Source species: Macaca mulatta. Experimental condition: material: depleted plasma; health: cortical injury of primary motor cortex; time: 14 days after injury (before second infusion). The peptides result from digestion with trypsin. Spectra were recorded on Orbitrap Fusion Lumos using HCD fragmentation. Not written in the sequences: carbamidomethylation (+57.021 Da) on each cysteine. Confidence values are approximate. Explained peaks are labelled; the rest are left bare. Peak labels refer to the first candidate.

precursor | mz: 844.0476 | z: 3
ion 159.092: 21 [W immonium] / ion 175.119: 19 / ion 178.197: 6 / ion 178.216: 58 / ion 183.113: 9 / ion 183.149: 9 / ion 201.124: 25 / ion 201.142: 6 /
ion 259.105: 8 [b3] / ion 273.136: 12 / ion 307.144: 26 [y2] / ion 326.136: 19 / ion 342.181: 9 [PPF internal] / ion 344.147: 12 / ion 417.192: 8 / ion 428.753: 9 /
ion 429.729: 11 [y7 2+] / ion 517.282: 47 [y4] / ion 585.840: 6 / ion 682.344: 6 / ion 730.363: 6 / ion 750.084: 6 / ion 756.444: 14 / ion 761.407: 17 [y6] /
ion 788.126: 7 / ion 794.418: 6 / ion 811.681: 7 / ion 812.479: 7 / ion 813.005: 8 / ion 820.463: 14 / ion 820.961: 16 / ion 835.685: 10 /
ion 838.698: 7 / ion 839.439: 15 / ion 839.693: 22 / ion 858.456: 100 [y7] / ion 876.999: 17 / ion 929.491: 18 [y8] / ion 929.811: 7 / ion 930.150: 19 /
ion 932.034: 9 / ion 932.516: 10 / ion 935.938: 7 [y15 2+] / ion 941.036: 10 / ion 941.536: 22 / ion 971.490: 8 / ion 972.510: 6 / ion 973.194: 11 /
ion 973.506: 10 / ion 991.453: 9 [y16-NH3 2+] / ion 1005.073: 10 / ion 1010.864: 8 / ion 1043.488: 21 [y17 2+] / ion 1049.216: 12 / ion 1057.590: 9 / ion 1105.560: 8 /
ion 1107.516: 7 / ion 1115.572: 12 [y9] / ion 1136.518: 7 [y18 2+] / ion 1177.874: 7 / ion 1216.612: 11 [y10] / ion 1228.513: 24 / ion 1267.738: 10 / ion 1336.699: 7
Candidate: GSNWSQCLEDHTWAPPFPICK (99%)
Modifications: only the fixed ones
Calculated mass: 2529.1206 Da
Share of listed intensity explained: 36%
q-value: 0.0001
Measured neutral mass: 2529.121 Da